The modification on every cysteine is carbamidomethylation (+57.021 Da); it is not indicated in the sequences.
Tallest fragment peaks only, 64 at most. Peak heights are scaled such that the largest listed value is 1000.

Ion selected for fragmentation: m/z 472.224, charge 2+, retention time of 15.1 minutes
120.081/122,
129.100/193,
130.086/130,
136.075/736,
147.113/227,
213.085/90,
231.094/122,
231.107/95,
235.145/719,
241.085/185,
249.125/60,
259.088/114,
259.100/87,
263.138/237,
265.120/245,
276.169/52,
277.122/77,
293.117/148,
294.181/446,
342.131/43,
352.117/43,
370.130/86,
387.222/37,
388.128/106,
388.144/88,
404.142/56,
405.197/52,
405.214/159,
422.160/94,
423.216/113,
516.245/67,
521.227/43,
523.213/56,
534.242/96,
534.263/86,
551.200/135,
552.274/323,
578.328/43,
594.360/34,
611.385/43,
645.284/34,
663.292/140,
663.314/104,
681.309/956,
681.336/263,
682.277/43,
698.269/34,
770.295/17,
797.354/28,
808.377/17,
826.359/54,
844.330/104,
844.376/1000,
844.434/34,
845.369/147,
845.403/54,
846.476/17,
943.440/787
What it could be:
- VYEEEFK 0.99
Elemental formula: C44H62N8O15 | Matched intensity: 68% | Backbone bonds with an ion: 6 of 6 | Residues the ladder does not order: none
Peak assignments:
  120.081 imm F
  129.100 y1-H2O
  130.086 y1-NH3
  136.075 imm Y
  147.113 y1
  235.145 a2
  263.138 b2
  276.169 y2-H2O
  294.181 y2
  405.214 y3-H2O
  423.216 y3
  521.227 b4
  534.263 y4-H2O
  551.200 int. YEEE
  552.274 y4
  663.292 y5-H2O
  681.309 y5
  826.359 y6-H2O
  844.376 y6
  943.440 p

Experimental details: Proteolysis: trypsin. MS used: TripleTOF 5600.